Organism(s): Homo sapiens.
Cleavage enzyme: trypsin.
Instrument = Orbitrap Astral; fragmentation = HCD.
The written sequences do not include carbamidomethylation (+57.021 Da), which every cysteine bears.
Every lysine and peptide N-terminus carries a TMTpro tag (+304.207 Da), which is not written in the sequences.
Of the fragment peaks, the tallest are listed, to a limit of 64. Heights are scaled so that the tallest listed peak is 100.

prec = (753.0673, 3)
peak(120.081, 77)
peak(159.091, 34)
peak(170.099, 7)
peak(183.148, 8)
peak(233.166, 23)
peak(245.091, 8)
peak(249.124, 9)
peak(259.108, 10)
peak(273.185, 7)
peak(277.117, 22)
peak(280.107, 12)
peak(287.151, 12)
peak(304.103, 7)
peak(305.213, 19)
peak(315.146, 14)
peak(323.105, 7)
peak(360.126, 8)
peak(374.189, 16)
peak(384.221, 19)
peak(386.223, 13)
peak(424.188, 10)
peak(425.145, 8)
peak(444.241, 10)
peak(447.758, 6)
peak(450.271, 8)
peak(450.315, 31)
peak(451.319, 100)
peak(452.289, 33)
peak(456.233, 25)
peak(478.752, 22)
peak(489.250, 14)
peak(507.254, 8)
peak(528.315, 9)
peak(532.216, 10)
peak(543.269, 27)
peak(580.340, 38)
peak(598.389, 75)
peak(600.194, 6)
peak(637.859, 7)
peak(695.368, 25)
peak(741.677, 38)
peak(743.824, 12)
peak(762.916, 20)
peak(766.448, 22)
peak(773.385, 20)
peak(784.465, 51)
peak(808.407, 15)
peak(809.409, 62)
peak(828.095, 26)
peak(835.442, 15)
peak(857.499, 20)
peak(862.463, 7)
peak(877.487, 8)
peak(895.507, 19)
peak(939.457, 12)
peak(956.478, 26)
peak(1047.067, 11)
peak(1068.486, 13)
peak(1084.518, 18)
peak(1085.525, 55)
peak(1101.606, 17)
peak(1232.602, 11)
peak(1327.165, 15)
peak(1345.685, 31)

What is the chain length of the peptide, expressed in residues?
Number of residues: 12.

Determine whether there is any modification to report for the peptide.
No modification to report.

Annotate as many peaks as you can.
451.319 is y1, 598.389 is y2, 784.465 is y3, 452.289 is b1, 580.340 is b2, 695.368 is b3, 809.409 is b4, 956.478 is b5, 1085.525 is b6, 1232.602 is b7, 1345.685 is b8, 384.221 is y3-NH3^2, 895.507 is y4-NH3, 939.457 is b5-NH3, 1068.486 is b6-NH3, 249.124 is internal-FE-CO, 259.108 is internal-FE-H2O, 277.117 is internal-FE, 287.151 is internal-QW-CO, 315.146 is internal-QW, 424.188 is internal-FEF, 120.081 is F immonium, 159.091 is W immonium, 305.213 is tag ion

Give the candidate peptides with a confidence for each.
- FQDNFEFIQWFK, 99%

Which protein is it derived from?
Microtubule-associated protein RP/EB family member 3 (MAPRE3, Q9UPY8), residues 101 to 112.

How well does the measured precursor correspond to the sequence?
The calculated m/z equals 753.0694; accordingly, the error equals -2.8 ppm.

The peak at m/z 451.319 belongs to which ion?
The peak at m/z 451.319 belongs to y1, i.e. the last residue (K), charge 1+.